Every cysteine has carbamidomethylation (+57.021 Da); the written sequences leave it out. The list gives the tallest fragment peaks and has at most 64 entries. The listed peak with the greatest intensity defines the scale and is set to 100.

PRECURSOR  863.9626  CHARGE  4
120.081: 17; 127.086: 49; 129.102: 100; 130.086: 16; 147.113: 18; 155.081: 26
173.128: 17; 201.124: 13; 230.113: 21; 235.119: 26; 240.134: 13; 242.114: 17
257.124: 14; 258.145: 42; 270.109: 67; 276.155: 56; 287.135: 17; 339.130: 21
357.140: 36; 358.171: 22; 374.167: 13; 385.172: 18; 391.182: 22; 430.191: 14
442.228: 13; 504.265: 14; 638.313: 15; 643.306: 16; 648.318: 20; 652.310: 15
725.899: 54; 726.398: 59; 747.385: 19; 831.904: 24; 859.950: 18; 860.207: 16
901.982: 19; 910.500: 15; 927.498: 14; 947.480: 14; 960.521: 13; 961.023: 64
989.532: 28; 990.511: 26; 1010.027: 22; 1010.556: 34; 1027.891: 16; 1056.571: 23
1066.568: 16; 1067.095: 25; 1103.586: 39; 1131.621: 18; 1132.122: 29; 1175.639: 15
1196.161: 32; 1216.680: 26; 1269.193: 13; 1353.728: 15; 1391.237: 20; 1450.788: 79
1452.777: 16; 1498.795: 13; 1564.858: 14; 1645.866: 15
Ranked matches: {"[Carbamyl]-KDSLSVNEFKELVTQQLPHLLKDVGSLDEK": "confident, 98%"}
Calculated monoisotopic mass: 3451.8199 Da
Explained intensity: 72%
Measured neutral mass: 3451.821 Da
Order taken from the database: K1-D2, N7-E8, F9-K10, Q15-L17, K22-D23, G25-S26
Explained peaks:
ion	m/z
imm F	120.081
y1-H2O	129.102
y1-NH3	130.086
y1	147.113
int SL-CO	173.128
int SL	201.124
int TQ	230.113
int PH	235.119
int QQ	257.124
y2-H2O	258.145
b2-NH3	270.109
y2	276.155
b2	287.135
b3-NH3	357.140
int TQQ	358.171
b3	374.167
y3	391.182
int SVNE	430.191
y4	504.265
y6	648.318
b11-NH3^2+	652.310
y13^2+	725.899
y13^2+ iso1	726.398
y7	747.385
y16-NH3^2+	901.982
y16^2+	910.500
y24^3+	927.498
y25^3+	960.521
y17^2+	961.023
y26^3+	989.532
y9	990.511
y18^2+	1010.556
y19^2+	1067.095
y10	1103.586
y20^2+	1131.621
y20^2+ iso1	1132.122
y11	1216.680
y22^2+	1269.193
y12	1353.728
y13	1450.788

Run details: Sample source (organism): Homo sapiens. Experimental condition: clinical group: histologically normal; time: fetal; material: testis; extract: basic reversed-phase peptide fractionation; method: basic reversed-phase fractionation, LTQ Orbitrap Elite; fraction: 01. For digestion, trypsin was used. Tandem mass spectra were obtained by HCD.